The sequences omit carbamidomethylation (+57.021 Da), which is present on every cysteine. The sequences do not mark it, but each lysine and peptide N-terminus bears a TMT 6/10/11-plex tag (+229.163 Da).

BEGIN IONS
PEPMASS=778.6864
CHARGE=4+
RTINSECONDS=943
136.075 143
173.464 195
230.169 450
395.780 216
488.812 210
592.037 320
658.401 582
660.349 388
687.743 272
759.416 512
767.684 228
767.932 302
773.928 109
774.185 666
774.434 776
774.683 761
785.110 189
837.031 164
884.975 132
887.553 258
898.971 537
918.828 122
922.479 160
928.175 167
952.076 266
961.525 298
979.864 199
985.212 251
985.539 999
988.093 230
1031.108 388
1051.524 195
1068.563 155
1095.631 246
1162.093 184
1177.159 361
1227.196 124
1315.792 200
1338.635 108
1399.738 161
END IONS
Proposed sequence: TSNQVYESAETKPLEGEGKK (confident)
Mods: only the fixed ones | Chemical formula: C125[13C]16H231N29[15N]4O44 | Bonds covered: 10 of 19 | Residues the ladder does not order: T1-Q4, S8-A9, P13-E15, G16-E17, G18-K20
Interpreted peaks: 395.780 is y3++ | 488.812 is y5++ | 1315.792 is y8 | 658.401 is y8++ | 837.031 is y9++ | 887.553 is y10++ | 592.037 is y10+++ | 952.076 is y11++ | 1031.108 is y13++ | 687.743 is y13+++ | 1095.631 is y14++ | 1177.159 is y15++ | 785.110 is y15+++ | 660.349 is b4 | 759.416 is b5 | 922.479 is b6 | 1051.524 is b7 | 1338.635 is b10 | 898.971 is b12++ | 1068.563 is b15++ | 774.185 is prec-H2O++++ | 774.434 is prec-NH3++++ | 136.075 is imm(Y) | 230.169 is tag ion | 774.683 is prec-NH3++++ isotope

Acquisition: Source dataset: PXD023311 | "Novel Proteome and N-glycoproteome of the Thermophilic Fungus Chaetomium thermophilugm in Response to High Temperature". Biological source: Thermochaetoides thermophila. Conditions of this sample: strain: CGMCC 3.17990; material: mycelium; medium: CCM medium; time: 3 days growth; temperature: 30, 50 and 55 °C mixed in one TMT set; fraction: 14. The digestion used trypsin. Acquisition: HCD on Q Exactive Plus.